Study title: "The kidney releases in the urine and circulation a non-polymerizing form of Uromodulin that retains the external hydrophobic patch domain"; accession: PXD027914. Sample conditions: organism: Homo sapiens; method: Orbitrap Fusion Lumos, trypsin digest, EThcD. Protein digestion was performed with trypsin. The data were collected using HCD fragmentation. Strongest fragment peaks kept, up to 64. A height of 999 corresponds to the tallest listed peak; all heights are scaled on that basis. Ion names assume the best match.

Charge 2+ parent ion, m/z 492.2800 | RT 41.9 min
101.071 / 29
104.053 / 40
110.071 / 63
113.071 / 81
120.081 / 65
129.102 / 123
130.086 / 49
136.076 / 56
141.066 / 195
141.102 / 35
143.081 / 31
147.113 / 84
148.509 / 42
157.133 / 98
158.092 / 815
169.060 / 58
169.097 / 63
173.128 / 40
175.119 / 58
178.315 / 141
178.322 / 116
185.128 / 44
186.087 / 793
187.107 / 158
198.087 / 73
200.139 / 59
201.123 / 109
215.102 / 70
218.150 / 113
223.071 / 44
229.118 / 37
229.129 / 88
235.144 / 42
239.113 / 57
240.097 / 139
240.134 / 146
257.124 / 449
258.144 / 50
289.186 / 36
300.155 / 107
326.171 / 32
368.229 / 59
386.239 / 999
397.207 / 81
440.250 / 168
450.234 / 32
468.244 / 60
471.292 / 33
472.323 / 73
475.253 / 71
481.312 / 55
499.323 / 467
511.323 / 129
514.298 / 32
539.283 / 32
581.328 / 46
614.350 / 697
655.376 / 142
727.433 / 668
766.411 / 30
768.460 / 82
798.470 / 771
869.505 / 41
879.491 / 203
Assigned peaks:
147.113 y_1 +K
218.150 y_2 +A
289.186 y_3 +A
386.239 y_4 +P
499.323 y_5 +I
614.350 y_6 +D
727.433 y_7 +I
798.470 y_8 +A
869.505 y_9 +A
186.087 b_2 +NA
257.124 b_3 +A
766.411 b_8
129.102 y_1-H2O
130.086 y_1-NH3
200.139 y_2-H2O
201.123 y_2-NH3
368.229 y_4-H2O
169.060 b_2-NH3
239.113 b_3-H2O
240.097 b_3-NH3
158.092 a_2
229.129 a_3
141.102 int PA-CO
143.081 int AA
157.133 int AI-CO
169.097 int PA
185.128 int AI
229.118 int ID
240.134 int PAA
300.155 int AID
326.171 int DIP
397.207 int DIPA
Interpretation: NAAIDIPAAK
Estimated probability: 0.40
Other contenders: NAAIDLPAAK [0.40]; NAALDIPAAK [0.15]
The sequence fits with Ile and with Leu.